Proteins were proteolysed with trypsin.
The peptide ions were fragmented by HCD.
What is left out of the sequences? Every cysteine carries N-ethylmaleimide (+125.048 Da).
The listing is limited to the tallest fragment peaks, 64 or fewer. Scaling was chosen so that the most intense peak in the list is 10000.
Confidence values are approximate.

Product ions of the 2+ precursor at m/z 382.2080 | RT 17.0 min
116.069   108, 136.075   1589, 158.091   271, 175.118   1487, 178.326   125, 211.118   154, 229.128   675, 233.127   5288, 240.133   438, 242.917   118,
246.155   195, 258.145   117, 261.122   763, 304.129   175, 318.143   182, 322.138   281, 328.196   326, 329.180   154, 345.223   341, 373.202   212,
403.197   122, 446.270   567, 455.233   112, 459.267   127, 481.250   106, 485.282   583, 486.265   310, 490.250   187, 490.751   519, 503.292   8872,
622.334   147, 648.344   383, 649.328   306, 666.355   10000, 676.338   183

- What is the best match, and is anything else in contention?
  PYGTVAR (confidence 0.99)

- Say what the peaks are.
  y(1) +R (175.12) | y(2) +A (246.16) | y(3) +V (345.22) | y(4) +T (446.27) | y(5) +G (503.29) | y(6) +Y (666.36) | b(2) +PY (261.12) | b(3) +G (318.14) | y(1)-NH3 (158.09) | y(2)-NH3 (229.13) | y(3)-NH3 (328.20) | y(5)-H2O (485.28) | y(5)-NH3 (486.27) | y(6)-H2O (648.34) | y(6)-NH3 (649.33) | a(2) (233.13) | precursor-H2O^2 (373.20) | int. GTV-H2O (240.13) | int. GTV (258.15) | int. YGT-H2O (304.13) | int. YGT (322.14) | int. GTVA (329.18) | immonium Y (136.08)

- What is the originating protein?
  Uncharacterized protein (FGENESH: predicted gene_2.205, A0A0K3C9G5, Rhodotorula toruloides), residues 125 to 131 (not unique: other genes encoding it, 2).

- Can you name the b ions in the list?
  b2 and b3.